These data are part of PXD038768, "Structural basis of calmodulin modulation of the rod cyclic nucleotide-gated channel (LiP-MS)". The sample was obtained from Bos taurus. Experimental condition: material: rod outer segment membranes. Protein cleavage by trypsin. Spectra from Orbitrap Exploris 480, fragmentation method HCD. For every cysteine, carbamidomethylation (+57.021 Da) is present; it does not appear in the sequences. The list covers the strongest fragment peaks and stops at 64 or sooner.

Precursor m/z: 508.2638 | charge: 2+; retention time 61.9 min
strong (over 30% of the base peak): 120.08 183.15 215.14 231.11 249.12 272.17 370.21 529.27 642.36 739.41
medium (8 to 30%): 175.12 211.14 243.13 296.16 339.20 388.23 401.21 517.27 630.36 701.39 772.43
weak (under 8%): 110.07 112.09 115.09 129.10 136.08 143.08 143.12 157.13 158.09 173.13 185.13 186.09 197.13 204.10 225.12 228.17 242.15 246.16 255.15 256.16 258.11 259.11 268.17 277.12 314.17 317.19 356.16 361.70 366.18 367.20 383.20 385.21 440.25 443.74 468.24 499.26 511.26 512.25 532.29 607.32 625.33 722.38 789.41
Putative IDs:
1. EFPLQEPR	99%
Modifications: none
Elemental formula: C46H70N12O14
Calculated monoisotopic mass: 1014.5134 Da
Precursor error: -0.4 ppm
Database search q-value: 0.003
Protein match: Regulator of G-protein signaling 9-binding protein (RGS9BP, Q8MJG0)
Protein's organism: Bos taurus
Specificity: one end was not made by the enzyme
Order not shown by the fragments: none
Peaks accounted for: 112.09 = R-NH3 immonium, 120.08 = F immonium, 158.09 = y1-NH3, 175.12 = y1, 183.15 = int. PL-CO, 211.14 = int. PL, 242.15 = int. LQ, 249.12 = a2, 255.15 = y2-NH3, 258.11 = int. QE, 259.11 = b2-H2O, 272.17 = y2, 277.12 = b2, 339.20 = int. PLQ, 356.16 = b3-H2O, 361.70 = y6-NH3^2, 370.21 = y6^2, 383.20 = y3-H2O, 401.21 = y3, 443.74 = y7^2, 468.24 = int. PLQE, 511.26 = y4-H2O, 512.25 = y4-NH3, 529.27 = y4, 625.33 = y5-NH3, 642.36 = y5, 722.38 = y6-NH3, 739.41 = y6